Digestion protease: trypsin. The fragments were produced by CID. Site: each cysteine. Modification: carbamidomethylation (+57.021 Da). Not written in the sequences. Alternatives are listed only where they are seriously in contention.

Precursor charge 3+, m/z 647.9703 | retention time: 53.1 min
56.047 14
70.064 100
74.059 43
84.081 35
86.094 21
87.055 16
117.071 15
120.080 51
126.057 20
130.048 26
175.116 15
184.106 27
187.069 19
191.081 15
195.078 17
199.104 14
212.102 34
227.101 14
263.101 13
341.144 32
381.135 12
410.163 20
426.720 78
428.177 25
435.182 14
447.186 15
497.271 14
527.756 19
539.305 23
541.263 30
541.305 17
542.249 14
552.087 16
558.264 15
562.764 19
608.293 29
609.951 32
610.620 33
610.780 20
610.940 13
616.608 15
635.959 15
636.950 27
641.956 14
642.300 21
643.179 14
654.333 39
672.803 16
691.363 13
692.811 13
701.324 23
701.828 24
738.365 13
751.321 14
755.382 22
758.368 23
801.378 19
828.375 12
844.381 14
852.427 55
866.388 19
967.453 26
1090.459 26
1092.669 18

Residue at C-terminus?
R, arginine.

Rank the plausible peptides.
NPESIGETFDPTDGAVHR
Estimated confidence: confident, 98%

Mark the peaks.
175.116 (y1), 539.305 (y5), 654.333 (y6), 755.382 (y7), 852.427 (y8), 426.720 (y8^2), 967.453 (y9), 608.293 (y11^2), 672.803 (y12^2), 701.324 (y13^2), 801.378 (y15^2), 609.951 (y17^3), 212.102 (b2), 341.144 (b3), 428.177 (b4), 541.263 (b5), 828.375 (b8), 1090.459 (b10), 738.365 (y7-NH3), 692.811 (y13-NH3^2), 195.078 (b2-NH3), 410.163 (b4-H2O), 87.055 (a1), 184.106 (a2), 641.956 (p-H2O^3), 642.300 (p-NH3^3), 187.069 (GE internal), 227.101 (PE internal), 263.101 (FD internal), 70.064 (Imm-P), 74.059 (Imm-T), 86.094 (Imm-L/I), 120.080 (Imm-F), 701.828 (y13^2 M+1)